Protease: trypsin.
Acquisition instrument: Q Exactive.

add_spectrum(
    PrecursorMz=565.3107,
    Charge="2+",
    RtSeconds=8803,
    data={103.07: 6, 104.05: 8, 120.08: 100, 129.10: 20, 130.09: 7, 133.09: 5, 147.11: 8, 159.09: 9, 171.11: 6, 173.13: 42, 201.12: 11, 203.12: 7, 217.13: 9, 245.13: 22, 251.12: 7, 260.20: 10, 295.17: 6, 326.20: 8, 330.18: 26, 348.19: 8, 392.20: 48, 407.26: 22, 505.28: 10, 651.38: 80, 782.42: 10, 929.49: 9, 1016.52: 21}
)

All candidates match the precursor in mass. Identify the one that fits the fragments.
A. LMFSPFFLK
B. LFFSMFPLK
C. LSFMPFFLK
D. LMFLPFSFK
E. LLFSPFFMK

Candidate C: LSFMPFFLK. Ion matches (b and y): 8 for A, 3 for B, 10 for C, 5 for D and 2 for E.

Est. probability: 0.99
Fragment ions:
ion	m/z
immonium M	104.05
immonium F	120.08
y1-H2O	129.10
y1-NH3	130.09
y1	147.11
a2	173.13
b2	201.12
int. PF-CO	217.13
int. PF	245.13
y2	260.20
y5++	326.20
b3-H2O	330.18
b3	348.19
int. PFF	392.20
y3	407.26
int. PFFL	505.28
y5	651.38
y6	782.42
y7	929.49
y8	1016.52